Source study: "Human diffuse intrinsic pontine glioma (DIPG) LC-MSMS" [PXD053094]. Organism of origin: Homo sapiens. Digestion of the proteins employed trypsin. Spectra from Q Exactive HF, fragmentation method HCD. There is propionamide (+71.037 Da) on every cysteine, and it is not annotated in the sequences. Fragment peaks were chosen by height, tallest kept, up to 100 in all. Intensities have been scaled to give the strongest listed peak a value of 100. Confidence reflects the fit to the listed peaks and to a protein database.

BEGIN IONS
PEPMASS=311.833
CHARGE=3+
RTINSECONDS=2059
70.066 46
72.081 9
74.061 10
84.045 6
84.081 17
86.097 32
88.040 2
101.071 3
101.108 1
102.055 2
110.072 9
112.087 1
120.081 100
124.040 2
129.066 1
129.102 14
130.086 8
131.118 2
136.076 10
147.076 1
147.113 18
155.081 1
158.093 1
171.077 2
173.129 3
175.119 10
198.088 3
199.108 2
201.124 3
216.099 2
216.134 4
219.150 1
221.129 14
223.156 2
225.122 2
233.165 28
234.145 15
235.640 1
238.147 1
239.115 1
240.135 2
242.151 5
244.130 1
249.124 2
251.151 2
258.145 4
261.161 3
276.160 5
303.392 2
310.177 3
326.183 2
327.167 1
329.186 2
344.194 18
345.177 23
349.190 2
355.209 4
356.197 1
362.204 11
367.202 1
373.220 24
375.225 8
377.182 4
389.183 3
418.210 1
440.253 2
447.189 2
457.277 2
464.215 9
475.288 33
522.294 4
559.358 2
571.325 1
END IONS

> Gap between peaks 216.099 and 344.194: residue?
For a gap of 128.095, the match is lysine (K), with residue mass 128.095.

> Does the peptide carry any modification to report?
No modifications to list.

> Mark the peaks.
{"y1 +K": 147.113, "y1 2+": 74.061, "y2 +S": 234.145, "y4 +AG": 362.204, "y7 3+ +KPM": 240.135, "b2 +TN": 216.099, "b3 +K": 344.194, "b4 2+ +P": 221.129, "y1-H2O": 129.102, "y1-NH3": 130.086, "y2-H2O": 216.134, "y4-NH3": 345.177, "b2-H2O": 198.088, "b3-H2O": 326.183, "b3-NH3": 327.167, "imm P": 70.066, "imm K-NH3": 84.081, "imm K": 101.108}

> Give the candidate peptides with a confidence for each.
- TNKPMAGSK	90%